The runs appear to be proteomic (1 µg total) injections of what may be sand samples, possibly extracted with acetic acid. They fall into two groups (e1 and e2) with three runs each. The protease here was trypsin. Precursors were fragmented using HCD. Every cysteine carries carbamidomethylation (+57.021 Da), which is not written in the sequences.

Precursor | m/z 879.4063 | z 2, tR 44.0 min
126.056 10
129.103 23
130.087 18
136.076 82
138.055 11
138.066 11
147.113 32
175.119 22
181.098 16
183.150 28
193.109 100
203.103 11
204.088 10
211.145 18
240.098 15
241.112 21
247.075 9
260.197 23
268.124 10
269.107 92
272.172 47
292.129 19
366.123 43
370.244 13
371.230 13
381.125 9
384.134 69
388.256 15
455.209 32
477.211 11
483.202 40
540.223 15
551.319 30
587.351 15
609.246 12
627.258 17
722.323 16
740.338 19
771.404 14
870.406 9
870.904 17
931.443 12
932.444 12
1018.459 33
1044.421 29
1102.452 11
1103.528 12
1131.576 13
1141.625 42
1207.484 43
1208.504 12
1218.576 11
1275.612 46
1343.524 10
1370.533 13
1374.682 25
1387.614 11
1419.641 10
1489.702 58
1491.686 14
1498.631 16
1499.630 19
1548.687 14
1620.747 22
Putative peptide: HMDVGSLSCGYYQIK (99%)
Modifications: only the fixed ones; Precursor error: +3.8 ppm; Explained intensity: 68%; Bonds covered: 14 of 14; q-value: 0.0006; Termini: one end was not made by the enzyme; Residues the ladder does not order: none
Peaks accounted for:
y1 147.113
y2 260.197
y3 388.256
y4 551.319
y6 771.404
y7 931.443
y8 1018.459
y10 1218.576
y11 1275.612
y12 1374.682
y13 1489.702
y14 1620.747
b2 269.107
b3 384.134
b4 483.202
b5 540.223
b6 627.258
b7 740.338
b10 1044.421
b11 1207.484
b12 1370.533
b13 1498.631
y1-H2O 129.103
y1-NH3 130.087
y3-H2O 370.244
y3-NH3 371.230
b3-H2O 366.123
b6-H2O 609.246
b7-H2O 722.323
a2 241.112
a4 455.209
precursor-H2O 2+ 870.406
precursor-NH3 2+ 870.904
internal MD 247.075
internal YQ 292.129
internal CGY 381.125
imm(Y) 136.076
y7 isotope 932.444
b13 isotope 1499.630